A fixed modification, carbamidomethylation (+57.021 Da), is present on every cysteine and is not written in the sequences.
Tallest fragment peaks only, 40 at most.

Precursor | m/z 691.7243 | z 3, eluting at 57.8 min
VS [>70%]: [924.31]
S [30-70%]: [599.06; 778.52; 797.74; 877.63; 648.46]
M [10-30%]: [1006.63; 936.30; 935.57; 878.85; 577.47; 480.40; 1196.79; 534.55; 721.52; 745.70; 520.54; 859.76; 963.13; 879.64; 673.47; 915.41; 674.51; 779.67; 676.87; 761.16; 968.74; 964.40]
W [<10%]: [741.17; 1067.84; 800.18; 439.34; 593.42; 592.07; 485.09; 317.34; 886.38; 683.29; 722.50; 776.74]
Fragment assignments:
y3+	317.34
y4+	480.40
y5+	593.42
y6+	721.52
y7+	778.52
y8+	877.63
y8++	439.34
y9+	1006.63
y13++	745.70
y15++	859.76
y16++	924.31
b6+	683.29
b8+	968.74
b8++	485.09
b9+	1067.84
b9++	534.55
b10+	1196.79
b10++	599.06
b11++	648.46
b12++	676.87
b13++	741.17
b14++	797.74
b16++	935.57
b17++	964.40
y6+ M+1	722.50
y7+ M+1	779.67
Sequences that fit: {"IIEDLVREVEVGQLYLGK": 0.99}
Modifications: none; Formula: C94H157N23O29; Precursor error: -0.3 ppm; Matched intensity: 75%; Protein match: Polyribonucleotide nucleotidyltransferase (pnp, P50849); Neutral mass: 2072.151 Da

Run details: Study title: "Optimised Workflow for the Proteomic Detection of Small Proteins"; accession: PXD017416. Origin (species): Bacillus subtilis subsp. subtilis str. 168. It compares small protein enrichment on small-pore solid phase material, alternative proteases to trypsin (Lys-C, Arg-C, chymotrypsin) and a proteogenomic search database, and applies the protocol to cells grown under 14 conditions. Sample details: strain: 168 trp+; material: cells (intracellular proteins); extract: Lys-C digest; method: LTQ Orbitrap Elite, CID. Digestion was done with trypsin. How were the ions fragmented? By CID. Fragments were measured at unit resolution, so match them within 0.5 m/z.